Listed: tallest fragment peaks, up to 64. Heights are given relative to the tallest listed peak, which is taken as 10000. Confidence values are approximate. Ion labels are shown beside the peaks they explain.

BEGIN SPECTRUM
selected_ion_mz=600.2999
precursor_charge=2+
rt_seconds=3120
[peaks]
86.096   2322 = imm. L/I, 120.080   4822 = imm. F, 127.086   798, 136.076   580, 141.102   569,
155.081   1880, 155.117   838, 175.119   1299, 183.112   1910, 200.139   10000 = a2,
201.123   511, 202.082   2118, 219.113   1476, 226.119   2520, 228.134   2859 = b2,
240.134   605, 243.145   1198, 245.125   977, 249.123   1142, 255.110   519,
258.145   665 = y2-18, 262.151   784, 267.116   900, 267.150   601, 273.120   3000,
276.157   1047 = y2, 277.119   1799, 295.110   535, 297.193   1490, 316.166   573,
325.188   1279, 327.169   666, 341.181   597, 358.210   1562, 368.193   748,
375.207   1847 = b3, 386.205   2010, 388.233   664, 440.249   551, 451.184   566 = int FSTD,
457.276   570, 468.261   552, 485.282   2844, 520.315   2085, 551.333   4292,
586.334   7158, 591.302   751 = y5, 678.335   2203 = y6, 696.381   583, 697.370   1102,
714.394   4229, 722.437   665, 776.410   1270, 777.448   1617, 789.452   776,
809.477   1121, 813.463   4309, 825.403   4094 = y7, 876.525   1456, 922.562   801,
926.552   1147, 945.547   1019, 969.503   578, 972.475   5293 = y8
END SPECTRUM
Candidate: NLFFSTDVEK 99%
Molecular formula: C55H82N12O18 | Calculated monoisotopic mass: 1198.5870 Da | Precursor mass error: -1.5 ppm | Intensity explained: 33% | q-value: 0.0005 | Measured neutral mass: 1198.585 Da

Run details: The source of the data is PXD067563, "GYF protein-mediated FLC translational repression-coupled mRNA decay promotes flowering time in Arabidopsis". Sample organism: Arabidopsis thaliana. The sample: material: seedlings; time: 1 week old; genotype: wild type; treatment: GFP-Trap pull-down; extract: GFP-Trap immunoprecipitate, on-bead digest. The peptides result from digestion with trypsin. Note that the data were acquired on Orbitrap Eclipse with HCD fragmentation.